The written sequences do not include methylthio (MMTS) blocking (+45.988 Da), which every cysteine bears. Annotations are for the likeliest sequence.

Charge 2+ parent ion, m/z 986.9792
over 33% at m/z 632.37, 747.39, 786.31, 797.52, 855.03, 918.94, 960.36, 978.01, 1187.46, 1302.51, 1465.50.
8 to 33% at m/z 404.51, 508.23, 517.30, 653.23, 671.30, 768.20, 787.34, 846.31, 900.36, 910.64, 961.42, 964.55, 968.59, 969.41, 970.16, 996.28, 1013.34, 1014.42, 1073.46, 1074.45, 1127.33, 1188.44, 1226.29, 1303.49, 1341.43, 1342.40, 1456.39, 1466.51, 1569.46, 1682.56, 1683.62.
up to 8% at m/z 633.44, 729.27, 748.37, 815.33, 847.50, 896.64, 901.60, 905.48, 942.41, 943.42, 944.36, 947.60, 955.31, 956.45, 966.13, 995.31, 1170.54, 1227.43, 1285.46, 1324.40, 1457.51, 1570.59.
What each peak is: y9+ at 960.36, y13+ at 1465.50, y11+ at 1187.46, y12+ at 1302.51, y14++ at 797.52, b6+ at 786.31, prec-H2O++ at 978.01, y15++ at 855.03, y6+ at 632.37, y7+ at 747.39, y13+ iso1 at 1466.51, y8+ at 846.31, y12+ iso1 at 1303.49, y10+ at 1073.46, y11+ iso1 at 1188.44, y9+ iso1 at 961.42, b12+ at 1456.39, b8+ at 1013.34, y5+ at 517.30, b5+ at 671.30, b11+ at 1341.43, b5-H2O+ at 653.23, b7+ at 900.36, b14+ at 1682.56, b10+ at 1226.29, b6+ iso1 at 787.34, b9+ at 1127.33, b14+ iso1 at 1683.62, y10+ iso1 at 1074.45, b8+ iso1 at 1014.42, b8-NH3+ at 996.28, b4+ at 508.23, b11+ iso1 at 1342.40, b13+ at 1569.46, b6-H2O+ at 768.20, y8+ iso1 at 847.50, y6+ iso1 at 633.44, b13+ iso1 at 1570.59, y12-NH3+ at 1285.46, y7+ iso1 at 748.37, b12+ iso1 at 1457.51, y9-H2O+ at 942.41, b11-NH3+ at 1324.40, y11-NH3+ at 1170.54, y7-H2O+ at 729.27, b8-H2O+ at 995.31, b10+ iso1 at 1227.43
ID: YTDKYDNINVDDILGSK (99%)
Elemental formula: C86H133N21O32
Mass error: +0.7 ppm
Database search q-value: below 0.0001
Stretches of unproven order: Y1-T2, G15-K17

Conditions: The sample material stems from Bemisia tabaci. Sample conditions: material: whole adult insects; medium: cotton seedlings. The protein sample was treated with trypsin for digestion. Analysis was carried out on LTQ Orbitrap Velos. MS2 resolution: low (0.5 m/z tolerance).